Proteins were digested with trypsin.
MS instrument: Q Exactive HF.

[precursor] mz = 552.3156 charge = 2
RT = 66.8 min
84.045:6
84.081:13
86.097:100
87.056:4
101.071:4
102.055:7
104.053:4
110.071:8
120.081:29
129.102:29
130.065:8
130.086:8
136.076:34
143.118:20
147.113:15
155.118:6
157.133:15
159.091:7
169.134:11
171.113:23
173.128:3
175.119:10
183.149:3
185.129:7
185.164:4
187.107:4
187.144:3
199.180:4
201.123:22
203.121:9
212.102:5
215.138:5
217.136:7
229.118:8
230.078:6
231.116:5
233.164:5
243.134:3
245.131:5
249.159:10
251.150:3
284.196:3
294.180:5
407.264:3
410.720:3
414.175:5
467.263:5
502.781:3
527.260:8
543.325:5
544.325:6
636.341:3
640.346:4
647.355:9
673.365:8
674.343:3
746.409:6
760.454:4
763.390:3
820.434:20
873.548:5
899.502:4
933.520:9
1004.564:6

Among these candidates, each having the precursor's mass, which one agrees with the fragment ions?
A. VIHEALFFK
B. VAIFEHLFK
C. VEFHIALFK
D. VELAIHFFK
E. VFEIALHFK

B, namely VAIFEHLFK. Compare the matched b and y ions: 4 for A, 13 for B, 6 for C, 5 for D and 5 for E.

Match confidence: 99%
Identified fragments: {"86.097": "Imm-L/I", "120.081": "Imm-F", "129.102": "y1-H2O", "171.113": "b2", "143.118": "a2", "820.434": "y6", "157.133": "internal AI-CO", "147.113": "y1", "84.081": "Imm-K-NH3", "933.520": "y7", "527.260": "internal IFEH", "110.071": "Imm-H", "673.365": "y5", "130.086": "y1-NH3", "102.055": "Imm-E", "185.129": "internal AI", "544.325": "y4", "1004.564": "y8", "84.045": "Imm-E-H2O", "414.175": "internal FEH", "294.180": "y2", "467.263": "y7(2+)", "251.150": "internal HL", "502.781": "y8(2+)", "407.264": "y3", "284.196": "b3", "410.720": "y6(2+)"}